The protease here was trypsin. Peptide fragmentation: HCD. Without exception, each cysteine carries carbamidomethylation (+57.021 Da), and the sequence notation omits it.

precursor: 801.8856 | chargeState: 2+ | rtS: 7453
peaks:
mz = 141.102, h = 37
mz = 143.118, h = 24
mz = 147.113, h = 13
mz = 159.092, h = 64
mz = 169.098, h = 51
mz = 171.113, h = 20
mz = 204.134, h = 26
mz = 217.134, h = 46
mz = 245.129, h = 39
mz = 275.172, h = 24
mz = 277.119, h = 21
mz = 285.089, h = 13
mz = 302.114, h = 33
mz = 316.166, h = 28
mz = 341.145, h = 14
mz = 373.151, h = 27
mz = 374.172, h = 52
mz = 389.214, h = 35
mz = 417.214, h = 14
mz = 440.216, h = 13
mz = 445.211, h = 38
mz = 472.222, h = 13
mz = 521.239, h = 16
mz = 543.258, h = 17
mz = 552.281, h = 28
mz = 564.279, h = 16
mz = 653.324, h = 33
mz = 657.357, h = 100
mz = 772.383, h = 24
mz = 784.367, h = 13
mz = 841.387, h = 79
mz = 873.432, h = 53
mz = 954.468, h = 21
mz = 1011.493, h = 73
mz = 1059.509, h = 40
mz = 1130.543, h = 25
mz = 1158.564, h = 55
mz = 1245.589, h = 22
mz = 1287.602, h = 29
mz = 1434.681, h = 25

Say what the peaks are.
| m/z | ion |
|---|---|
| 147.113 | y1 +K |
| 204.134 | y2 +G |
| 275.172 | y3 +A |
| 389.214 | y4 +N |
| 552.281 | y5 +Y |
| 653.324 | y6 +T |
| 784.367 | y7 +M |
| 841.387 | y8 +G |
| 954.468 | y9 +L |
| 1011.493 | y10 +G |
| 1158.564 | y11 +F |
| 1287.602 | y12 +E |
| 1434.681 | y13 +F |
| 169.098 | b2 +AP |
| 316.166 | b3 +F |
| 445.211 | b4 +E |
| 141.102 | a2 |
| 417.214 | a4 |
| 143.118 | int GL-28 |
| 171.113 | int GL |
| 217.134 | int PF-28 |
| 245.129 | int PF |
| 277.119 | int FE |
| 374.172 | int PFE |
| 521.239 | int PFEF |

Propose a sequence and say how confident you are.
APFEFGLGMTYNAGK (very strong, 99%)

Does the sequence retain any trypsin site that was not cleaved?
Zero missed sites.